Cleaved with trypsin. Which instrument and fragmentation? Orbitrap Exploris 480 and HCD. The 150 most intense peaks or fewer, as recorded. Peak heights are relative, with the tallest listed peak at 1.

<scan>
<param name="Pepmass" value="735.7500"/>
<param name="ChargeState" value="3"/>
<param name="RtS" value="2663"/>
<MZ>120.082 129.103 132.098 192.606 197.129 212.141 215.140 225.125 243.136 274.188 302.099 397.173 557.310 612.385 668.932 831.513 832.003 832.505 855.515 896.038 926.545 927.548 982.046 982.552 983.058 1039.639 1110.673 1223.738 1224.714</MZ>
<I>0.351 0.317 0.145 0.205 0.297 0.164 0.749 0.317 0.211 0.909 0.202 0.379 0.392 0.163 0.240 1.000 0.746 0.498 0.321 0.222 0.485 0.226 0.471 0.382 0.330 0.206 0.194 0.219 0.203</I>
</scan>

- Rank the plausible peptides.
  1) ELGDEPDILLALAGKLPADVR: 99%

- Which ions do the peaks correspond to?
  a_2 at 215.140; b_2-H2O at 225.125; b_2 at 243.136; y_2 at 274.188; GDE internal at 302.099; b_4-H2O at 397.173; y_5 at 557.310; y_12^2 at 612.385; y_13^2 at 668.932; y_16^2 at 831.513; y_8 at 855.515; y_17^2 at 896.038; y_9 at 926.545; y_9+i at 927.548; y_19^2 at 982.046; y_19^2+i at 982.552; y_19^2+2i at 983.058; y_10 at 1039.639; y_11 at 1110.673; y_12 at 1223.738

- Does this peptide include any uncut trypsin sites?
  Yes; the enzyme missed 1, after K15.

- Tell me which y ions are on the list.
  y2, y5, y8, y9, y10, y11, y12, y13, y16, y17 and y19.

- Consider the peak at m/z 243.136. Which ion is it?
  mz=243.136; ion=b_2; description=the first 2 residues (EL), charge 1+

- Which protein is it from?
  histidine kinase (C3Y92_18755, A0A4P6HPX3, Solidesulfovibrio carbinolicus), residues 64 to 84.